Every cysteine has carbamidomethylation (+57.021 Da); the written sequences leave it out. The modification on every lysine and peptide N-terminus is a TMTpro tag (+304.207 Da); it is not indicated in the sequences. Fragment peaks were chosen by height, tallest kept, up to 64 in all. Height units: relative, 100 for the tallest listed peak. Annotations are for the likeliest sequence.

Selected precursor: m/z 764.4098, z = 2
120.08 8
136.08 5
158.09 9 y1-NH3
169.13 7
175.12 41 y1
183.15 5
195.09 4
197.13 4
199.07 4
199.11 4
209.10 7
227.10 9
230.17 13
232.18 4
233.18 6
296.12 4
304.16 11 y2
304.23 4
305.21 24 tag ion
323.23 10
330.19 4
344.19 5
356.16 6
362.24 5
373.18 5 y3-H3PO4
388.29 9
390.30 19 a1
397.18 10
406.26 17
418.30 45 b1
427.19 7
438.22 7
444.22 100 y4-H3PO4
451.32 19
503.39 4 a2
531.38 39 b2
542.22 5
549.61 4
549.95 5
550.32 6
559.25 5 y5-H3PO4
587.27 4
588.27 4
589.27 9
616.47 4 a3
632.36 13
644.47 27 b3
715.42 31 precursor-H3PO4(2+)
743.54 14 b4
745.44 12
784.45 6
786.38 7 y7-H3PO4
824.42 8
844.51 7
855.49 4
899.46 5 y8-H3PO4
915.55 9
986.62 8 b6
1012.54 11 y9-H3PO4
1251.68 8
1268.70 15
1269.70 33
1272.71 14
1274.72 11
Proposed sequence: LLLVQDAS[Phospho]ER (99%)
Modified residues: phosphorylation on S8
Monoisotopic mass: 1526.8030 Da
Backbone bonds with an ion: 7 of 9
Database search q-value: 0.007
Protein match: STARD3 N-terminal-like protein (Stard3nl, Q9DCI3)
Location: 186-195
Species: Mus musculus
Observed mass: 1526.805 Da

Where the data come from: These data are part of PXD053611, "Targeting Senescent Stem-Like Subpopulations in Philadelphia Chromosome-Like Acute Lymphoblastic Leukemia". The sample was sourced from Mus musculus. The study looks for mechanisms of therapeutic escape in CRLF2-rearranged Ph-like acute lymphoblastic leukemia patient-derived xenografts treated in vivo with the JAK inhibitor ruxolitinib. Leukemia cells harvested at five treatment timepoints from two xenograft models were combined in one TMT16 phosphoproteomics pool. The pool was fractionated, and each run is one fraction. Experimental condition: run type: fraction series; material: leukemia cells from xenograft; health: CRLF2-rearranged Ph-like B-cell acute lymphoblastic leukemia; treatment: ruxolitinib in vivo; extract: TiO2 phosphopeptide enrichment; mixed channels: ruxolitinib 0, 3, 7, 28, 56 days in two xenograft models; fraction: 18. Enzyme used for proteolysis: trypsin. Fragmentation by HCD; spectra measured on Q Exactive HF.